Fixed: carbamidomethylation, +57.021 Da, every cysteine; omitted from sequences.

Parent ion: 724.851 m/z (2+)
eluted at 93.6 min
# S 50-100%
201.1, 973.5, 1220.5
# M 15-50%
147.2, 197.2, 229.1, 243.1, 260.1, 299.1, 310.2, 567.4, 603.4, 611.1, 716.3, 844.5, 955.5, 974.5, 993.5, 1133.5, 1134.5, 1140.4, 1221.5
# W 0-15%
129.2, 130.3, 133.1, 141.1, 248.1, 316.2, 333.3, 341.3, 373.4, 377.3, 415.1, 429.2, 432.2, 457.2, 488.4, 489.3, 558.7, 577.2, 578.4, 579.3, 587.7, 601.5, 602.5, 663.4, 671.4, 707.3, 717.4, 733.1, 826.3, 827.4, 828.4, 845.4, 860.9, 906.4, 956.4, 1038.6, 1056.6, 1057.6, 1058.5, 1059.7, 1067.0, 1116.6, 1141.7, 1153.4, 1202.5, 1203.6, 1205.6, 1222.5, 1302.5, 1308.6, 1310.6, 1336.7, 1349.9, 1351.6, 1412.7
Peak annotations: y1 (147.2), y2 (260.1), y3 (373.4), y4 (488.4), y5 (603.4), y7 (844.5), y8 (973.5), y9 (1133.5), y9^2 (567.4), y10 (1220.5), y10^2 (611.1), b2 (229.1), b3 (316.2), b6 (733.1), b11 (1302.5), y1-H2O (129.2), y2-NH3 (243.1), y7-H2O (826.3), y7-NH3 (827.4), y8-H2O (955.5), y9-NH3 (1116.6), y10-H2O (1202.5), b9-H2O (1058.5), a2 (201.1), a5 (577.2), y7+i (845.4), y8-H2O+i (956.4), y8+i (974.5), b9-H2O+i (1059.7), y9+i (1134.5), y10+i (1221.5)
Suggested sequence: DLSCEQLDDILK [99%]
Modified residues: only the fixed ones
Share of listed intensity explained: 59%
Cleavages seen: 10 of 11
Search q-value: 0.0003
From protein: Sodium/potassium-transporting ATPase subunit alpha-1b isoform X1 (atp1a1b, A0AC58GEZ4)
Location: 674-685
Organism: Danio rerio

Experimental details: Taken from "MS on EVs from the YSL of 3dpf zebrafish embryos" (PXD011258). This one is from Danio rerio. Experimental condition: material: extracellular vesicles. Digestion: trypsin. The peptide ions were fragmented by HCD; the mass spectrometer was LTQ Orbitrap. Fragment masses are of low resolution, good to about 0.5 m/z.